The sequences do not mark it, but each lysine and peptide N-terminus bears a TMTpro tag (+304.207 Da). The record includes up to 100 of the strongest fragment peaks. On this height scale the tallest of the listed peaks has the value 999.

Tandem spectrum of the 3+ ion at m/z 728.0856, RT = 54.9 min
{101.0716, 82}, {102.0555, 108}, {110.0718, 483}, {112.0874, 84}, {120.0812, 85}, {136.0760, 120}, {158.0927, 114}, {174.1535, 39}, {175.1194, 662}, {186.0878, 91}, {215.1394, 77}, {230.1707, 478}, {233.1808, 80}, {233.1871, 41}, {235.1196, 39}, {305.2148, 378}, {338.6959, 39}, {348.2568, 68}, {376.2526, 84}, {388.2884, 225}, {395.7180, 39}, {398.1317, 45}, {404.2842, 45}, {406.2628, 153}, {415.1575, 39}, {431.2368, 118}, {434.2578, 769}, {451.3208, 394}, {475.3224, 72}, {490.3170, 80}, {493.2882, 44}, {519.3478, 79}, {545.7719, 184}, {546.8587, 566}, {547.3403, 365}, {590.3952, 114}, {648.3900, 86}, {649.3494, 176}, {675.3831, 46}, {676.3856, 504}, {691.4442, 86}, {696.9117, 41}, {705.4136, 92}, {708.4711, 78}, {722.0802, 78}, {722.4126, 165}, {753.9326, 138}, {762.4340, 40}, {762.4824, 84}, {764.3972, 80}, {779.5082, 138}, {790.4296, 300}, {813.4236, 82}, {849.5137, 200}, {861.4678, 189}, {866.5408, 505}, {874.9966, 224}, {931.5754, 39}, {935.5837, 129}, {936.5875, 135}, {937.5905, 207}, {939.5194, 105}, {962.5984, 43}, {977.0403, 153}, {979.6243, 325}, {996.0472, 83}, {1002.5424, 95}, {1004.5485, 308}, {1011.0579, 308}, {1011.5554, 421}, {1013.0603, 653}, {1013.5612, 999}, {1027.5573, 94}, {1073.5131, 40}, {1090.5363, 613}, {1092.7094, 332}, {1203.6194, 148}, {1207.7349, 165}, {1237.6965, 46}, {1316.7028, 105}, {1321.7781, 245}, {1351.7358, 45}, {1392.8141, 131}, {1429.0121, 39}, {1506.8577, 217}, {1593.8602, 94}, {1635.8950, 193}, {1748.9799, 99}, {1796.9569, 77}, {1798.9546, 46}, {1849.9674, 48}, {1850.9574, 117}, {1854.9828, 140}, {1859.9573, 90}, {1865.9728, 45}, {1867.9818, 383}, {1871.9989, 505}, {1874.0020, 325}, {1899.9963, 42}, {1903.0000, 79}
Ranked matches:
* ELENANDLLSATKR - confident, 99%
Modified residues: only the fixed ones | Calculated monoisotopic mass: 2181.2250 Da | Error: +4.5 ppm | Share of listed intensity explained: 50% | Backbone bonds with an ion: 12 of 13 | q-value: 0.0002 | Protein: Nucleoprotein TPR (Tpr, F6ZDS4) | Position in protein: 426-439 | Protein's organism: Mus musculus
Annotated peaks:
  102.0555 immonium E
  112.0874 immonium R-NH3
  158.0927 y1-NH3
  175.1194 y1
  186.0878 int NA
  305.2148 cleaved tag
  406.2628 a1
  415.1575 int NAND
  434.2578 b1
  490.3170 y6++
  519.3478 a2
  546.8587 y7++
  547.3403 b2
  590.3952 y2-NH3
  648.3900 a3
  676.3856 b3
  691.4442 y3-NH3
  696.9117 y10++
  708.4711 y3
  722.0802 precursor-H2O+++
  722.4126 precursor-NH3+++
  753.9326 y11++
  762.4340 a4
  762.4824 y4-NH3
  779.5082 y4
  790.4296 b4
  849.5137 y5-NH3
  861.4678 b5
  866.5408 y5
  874.9966 y13++
  962.5984 y6-NH3
  979.6243 y6
  996.0472 b13-NH3++
  1073.5131 b7-NH3
  1090.5363 b7
  1092.7094 y7
  1203.6194 b8
  1207.7349 y8
  1316.7028 b9
  1321.7781 y9
  1392.8141 y10
  1506.8577 y11
  1635.8950 y12
  1748.9799 y13

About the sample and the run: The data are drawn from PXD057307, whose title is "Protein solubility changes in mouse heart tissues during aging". Organism(s): Mus musculus. The study examines how protein solubility changes in mouse heart tissue with aging, profiling soluble and insoluble protein fractions. Samples from different ages were labeled with 18-plex TMT, pooled and fractionated, so each run holds all conditions. Conditions of this sample: material: heart tissue; fraction: 40. Proteins were subjected to digestion with trypsin. Which instrument and fragmentation? Q Exactive HF and HCD.